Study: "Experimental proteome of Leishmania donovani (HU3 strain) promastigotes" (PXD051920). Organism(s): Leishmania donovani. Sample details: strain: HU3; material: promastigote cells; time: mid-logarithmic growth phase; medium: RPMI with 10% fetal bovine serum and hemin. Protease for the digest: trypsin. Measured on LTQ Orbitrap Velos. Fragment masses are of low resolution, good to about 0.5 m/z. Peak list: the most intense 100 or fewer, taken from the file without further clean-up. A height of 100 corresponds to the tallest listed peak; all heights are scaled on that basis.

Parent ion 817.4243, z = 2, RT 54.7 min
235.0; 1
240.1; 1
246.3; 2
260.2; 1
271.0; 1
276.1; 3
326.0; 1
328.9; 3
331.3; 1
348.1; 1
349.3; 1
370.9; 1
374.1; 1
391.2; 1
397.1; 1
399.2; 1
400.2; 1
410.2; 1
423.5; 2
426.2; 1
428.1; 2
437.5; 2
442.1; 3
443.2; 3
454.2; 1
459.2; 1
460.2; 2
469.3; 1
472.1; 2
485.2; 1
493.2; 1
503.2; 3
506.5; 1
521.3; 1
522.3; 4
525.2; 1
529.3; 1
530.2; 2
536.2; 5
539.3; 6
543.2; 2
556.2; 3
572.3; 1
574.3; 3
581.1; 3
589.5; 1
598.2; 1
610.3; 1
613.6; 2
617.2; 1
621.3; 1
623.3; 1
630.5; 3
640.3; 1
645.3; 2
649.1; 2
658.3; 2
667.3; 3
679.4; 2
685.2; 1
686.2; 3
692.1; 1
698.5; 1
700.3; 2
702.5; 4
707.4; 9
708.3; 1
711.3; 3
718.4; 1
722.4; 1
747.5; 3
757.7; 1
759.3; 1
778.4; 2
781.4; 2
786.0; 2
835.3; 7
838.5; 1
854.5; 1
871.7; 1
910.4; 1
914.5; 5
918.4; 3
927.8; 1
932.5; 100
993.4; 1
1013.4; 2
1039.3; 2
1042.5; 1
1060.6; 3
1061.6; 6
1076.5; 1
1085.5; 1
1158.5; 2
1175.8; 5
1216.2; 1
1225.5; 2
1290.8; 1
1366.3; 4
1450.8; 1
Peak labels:
mz,ion
276.1,y2 +TR
522.3,y4 +FV
707.4,y6 +GQ
778.4,y7 +A
835.3,y8 +G
932.5,y9 +P
1060.6,y10 +K
574.3,b6
702.5,b7 +K
914.5,y9-H2O
442.1,b5-NH3
556.2,b6-H2O
708.3,y6 isotope
Call: LSGSNDKPGAGQFVTR (0.99)
Formula: C69H112N22O24
Theoretical neutral mass: 1632.8220 Da
Precursor error: +7.4 ppm
Share of listed intensity explained: 50%
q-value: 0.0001
Neutral mass: 1632.834 Da
Order not shown by the fragments: L1-D6, G11-Q12, F13-V14, T15-R16